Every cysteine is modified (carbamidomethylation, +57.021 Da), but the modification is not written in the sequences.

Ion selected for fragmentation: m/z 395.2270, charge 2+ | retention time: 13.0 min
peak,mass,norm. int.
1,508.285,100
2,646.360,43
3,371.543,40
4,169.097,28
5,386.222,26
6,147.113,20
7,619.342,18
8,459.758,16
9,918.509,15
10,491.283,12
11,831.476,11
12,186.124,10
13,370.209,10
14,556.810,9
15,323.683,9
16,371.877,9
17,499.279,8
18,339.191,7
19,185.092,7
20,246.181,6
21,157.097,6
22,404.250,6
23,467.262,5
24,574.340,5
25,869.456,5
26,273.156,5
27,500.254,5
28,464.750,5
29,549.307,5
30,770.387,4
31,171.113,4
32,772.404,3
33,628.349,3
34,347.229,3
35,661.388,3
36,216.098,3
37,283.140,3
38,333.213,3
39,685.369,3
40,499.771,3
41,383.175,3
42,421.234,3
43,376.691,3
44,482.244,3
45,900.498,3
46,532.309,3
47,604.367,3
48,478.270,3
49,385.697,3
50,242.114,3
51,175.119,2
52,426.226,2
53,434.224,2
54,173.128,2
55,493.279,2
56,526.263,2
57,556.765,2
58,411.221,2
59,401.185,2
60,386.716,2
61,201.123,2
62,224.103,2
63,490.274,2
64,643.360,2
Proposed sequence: QGLSASVK
Estimated probability: 99%
PTMs: none | Formula: C33H60N10O12 | Monoisotopic mass: 788.4392 Da | Precursor error: +0.3 ppm | Share of listed intensity explained: 15% | Species: Toxoplasma gondii | Neutral mass: 788.439 Da | Stretches of unproven order: none
What each peak is: y1 +K at 147.113 | y2 +V at 246.181 | y3 +S at 333.213 | y4 +A at 404.250 | y5 +S at 491.283 | y6 +L at 604.367 | y7 +G at 661.388 | b6-H2O at 526.263 | parent-H2O 2+ at 386.222 | parent-NH3 2+ at 386.716

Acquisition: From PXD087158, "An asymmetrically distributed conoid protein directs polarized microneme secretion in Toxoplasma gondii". The sample material stems from Toxoplasma gondii ME49. Sample conditions: extract: streptavidin enrichment of biotinylated proteins, in-gel tryptic digest. Proteins were subjected to digestion with trypsin.